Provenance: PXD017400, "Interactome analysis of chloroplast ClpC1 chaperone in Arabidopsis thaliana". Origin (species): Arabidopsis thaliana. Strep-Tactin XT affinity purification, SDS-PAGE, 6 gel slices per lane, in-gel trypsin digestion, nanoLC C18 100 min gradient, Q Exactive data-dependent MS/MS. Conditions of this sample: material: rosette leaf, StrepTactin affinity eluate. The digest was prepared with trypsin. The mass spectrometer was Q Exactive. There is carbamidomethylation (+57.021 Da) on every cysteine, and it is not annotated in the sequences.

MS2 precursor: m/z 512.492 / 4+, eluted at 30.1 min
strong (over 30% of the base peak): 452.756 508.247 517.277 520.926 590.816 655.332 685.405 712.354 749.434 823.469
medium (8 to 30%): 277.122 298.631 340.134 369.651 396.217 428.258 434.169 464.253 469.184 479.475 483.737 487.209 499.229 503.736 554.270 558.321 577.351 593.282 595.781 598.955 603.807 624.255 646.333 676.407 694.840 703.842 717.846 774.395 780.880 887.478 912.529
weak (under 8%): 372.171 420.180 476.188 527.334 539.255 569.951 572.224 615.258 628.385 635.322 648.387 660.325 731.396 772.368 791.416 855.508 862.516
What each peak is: 369.651 (b6^2+), 396.217 (y6^2+), 434.169 (b7^2+), 452.756 (y7^2+), 469.184 (b4-18), 483.737 (y15^4+), 517.277 (y8^2+), 520.926 (y12^3+), 558.321 (y4-17), 569.951 (y13^3+), 572.224 (b9^2+), 590.816 (y9^2+), 598.955 (y14^3+), 624.255 (b5), 646.333 (y10-18^2+), 655.332 (y10^2+), 703.842 (y11-17^2+), 712.354 (y11^2+), 772.368 (y12-17^2+), 774.395 (y6-17), 780.880 (y12^2+), 791.416 (y6), 887.478 (y7-17)
Possible identities:
1) DHSFHNEFEISEMLRR (0.99)
Formula: C88H131N27O28S
Monoisotopic mass: 2045.9378 Da
Explained intensity: 57%
Backbone bonds with an ion: 10 of 15
Neutral mass: 2045.939 Da
Order not shown by the fragments: S11-R16